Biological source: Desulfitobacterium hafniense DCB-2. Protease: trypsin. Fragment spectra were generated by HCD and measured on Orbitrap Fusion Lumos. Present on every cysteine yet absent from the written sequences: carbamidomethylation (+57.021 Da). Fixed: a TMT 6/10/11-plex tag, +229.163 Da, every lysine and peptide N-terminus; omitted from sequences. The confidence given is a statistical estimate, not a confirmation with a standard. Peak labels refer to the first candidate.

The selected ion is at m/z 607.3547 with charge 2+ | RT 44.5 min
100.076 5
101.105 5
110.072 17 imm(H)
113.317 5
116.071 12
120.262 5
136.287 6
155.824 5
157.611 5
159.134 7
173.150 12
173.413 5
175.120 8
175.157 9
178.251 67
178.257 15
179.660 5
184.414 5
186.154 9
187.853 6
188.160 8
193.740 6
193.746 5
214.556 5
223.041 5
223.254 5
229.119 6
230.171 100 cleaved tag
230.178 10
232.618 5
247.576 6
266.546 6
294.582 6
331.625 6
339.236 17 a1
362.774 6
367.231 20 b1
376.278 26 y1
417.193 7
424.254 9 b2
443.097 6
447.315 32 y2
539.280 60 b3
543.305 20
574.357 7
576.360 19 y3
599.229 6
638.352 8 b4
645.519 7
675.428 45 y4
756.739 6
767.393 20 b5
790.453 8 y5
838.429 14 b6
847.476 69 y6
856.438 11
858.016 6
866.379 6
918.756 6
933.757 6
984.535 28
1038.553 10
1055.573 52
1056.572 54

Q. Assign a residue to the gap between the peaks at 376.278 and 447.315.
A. The two peaks differ by 71.037; this matches alanine (A), residue mass 71.037.

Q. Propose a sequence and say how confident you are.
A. HGDVEAK
Confidence: near certain, 99%
Alternatives: n/a

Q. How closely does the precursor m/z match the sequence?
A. That is an error of +6.6 ppm, since the calculated m/z is 607.3507.

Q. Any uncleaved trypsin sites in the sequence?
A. No missed cleavages.